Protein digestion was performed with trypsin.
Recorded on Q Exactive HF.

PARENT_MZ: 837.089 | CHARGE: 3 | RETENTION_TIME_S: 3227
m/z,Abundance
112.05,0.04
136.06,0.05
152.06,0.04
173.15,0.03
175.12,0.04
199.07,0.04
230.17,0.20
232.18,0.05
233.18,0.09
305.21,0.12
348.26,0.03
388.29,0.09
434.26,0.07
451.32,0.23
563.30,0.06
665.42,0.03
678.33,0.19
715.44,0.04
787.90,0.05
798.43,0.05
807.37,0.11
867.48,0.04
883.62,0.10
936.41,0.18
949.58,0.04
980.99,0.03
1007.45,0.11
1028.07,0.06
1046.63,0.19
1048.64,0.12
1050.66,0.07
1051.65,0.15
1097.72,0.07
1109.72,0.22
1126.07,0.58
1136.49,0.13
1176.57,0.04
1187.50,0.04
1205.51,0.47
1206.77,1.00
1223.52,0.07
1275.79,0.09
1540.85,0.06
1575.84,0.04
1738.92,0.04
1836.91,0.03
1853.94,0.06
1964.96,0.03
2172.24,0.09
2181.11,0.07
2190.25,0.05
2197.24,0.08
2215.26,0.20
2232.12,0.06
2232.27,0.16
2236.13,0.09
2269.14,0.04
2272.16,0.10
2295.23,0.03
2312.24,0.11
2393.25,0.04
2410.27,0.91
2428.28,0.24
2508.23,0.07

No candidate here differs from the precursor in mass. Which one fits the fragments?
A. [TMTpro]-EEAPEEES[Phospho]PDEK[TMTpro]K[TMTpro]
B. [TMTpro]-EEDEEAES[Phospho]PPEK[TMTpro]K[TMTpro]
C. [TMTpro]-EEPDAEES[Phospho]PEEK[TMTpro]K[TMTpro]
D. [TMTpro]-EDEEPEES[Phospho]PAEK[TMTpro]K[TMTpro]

Final answer: B, [TMTpro]-EEDEEAES[Phospho]PPEK[TMTpro]K[TMTpro]. Matched b and y ions per candidate: 4 for A, 11 for B, 4 for C and 6 for D.

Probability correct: 99%
Matched peaks: 305.21 [intact tag]; 434.26 [b1]; 451.32 [y1]; 563.30 [b2]; 678.33 [b3]; 807.37 [b4]; 867.48 [y10-H3PO4++]; 883.62 [y2]; 936.41 [b5]; 980.99 [b12-H3PO4++]; 1007.45 [b6]; 1109.72 [y4]; 1136.49 [b7]; 1205.51 [b8-H3PO4]; 1206.77 [y5]; 1275.79 [y6-H3PO4]